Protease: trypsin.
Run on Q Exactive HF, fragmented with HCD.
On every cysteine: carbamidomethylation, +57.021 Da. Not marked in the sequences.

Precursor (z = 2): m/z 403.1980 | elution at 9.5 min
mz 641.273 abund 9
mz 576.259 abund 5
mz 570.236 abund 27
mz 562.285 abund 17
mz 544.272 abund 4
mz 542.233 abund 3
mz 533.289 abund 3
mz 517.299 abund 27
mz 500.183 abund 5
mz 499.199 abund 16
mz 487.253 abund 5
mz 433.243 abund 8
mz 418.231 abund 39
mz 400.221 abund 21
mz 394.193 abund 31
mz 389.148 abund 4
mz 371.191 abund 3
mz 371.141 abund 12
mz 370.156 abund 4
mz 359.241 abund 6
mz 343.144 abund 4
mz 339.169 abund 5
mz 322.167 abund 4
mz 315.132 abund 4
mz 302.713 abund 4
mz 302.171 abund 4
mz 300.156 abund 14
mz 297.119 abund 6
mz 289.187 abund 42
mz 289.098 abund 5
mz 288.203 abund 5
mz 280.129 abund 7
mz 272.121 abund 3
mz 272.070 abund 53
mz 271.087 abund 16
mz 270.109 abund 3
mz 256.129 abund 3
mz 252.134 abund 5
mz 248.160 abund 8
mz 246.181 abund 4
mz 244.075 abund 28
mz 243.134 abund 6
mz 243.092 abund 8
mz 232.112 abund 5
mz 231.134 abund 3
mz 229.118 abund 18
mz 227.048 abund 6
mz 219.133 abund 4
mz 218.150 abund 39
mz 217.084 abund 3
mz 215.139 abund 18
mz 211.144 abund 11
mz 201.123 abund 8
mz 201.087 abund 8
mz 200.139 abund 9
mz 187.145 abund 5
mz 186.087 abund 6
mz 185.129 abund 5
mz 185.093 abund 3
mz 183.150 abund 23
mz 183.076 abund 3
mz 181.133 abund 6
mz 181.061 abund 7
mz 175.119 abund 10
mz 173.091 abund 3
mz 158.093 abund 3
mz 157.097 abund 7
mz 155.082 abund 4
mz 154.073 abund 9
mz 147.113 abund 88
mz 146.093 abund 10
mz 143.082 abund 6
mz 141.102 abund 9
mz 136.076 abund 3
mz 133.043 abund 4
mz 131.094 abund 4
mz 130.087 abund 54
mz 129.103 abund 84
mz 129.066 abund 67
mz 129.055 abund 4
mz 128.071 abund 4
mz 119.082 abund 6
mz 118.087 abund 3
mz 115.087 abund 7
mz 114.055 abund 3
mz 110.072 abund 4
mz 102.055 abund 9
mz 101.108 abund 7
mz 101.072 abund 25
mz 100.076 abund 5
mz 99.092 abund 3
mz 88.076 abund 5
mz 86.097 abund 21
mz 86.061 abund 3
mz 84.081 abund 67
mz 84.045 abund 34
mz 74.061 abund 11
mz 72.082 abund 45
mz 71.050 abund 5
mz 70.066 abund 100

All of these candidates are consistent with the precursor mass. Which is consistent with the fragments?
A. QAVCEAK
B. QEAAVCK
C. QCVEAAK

Selected: C, QCVEAAK. How many b and y ions match? 3 for A, 2 for B and 7 for C.

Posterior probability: 0.99
Ion assignments: {"72.082": "imm V", "84.045": "imm E-H2O", "84.081": "imm K-NH3", "101.072": "a1", "101.108": "imm K", "102.055": "imm E", "115.087": "int AA-CO", "129.103": "y1-H2O", "130.087": "y1-NH3", "133.043": "imm C(cam)", "143.082": "int AA", "147.113": "y1", "173.091": "int EA-CO", "183.076": "int EA-H2O", "200.139": "y2-H2O", "201.087": "int EA", "201.123": "y2-NH3", "218.150": "y2", "229.118": "int VE", "271.087": "b2-H2O", "272.070": "b2-NH3", "289.098": "b2", "289.187": "y3", "300.156": "int VEA", "339.169": "y6²⁺", "370.156": "b3-H2O", "371.141": "b3-NH3", "371.191": "int VEAA", "389.148": "int CVE", "394.193": "p-H2O²⁺", "400.221": "y4-H2O", "418.231": "y4", "499.199": "b4-H2O", "500.183": "b4-NH3", "517.299": "y5", "570.236": "b5-H2O", "641.273": "b6-H2O"}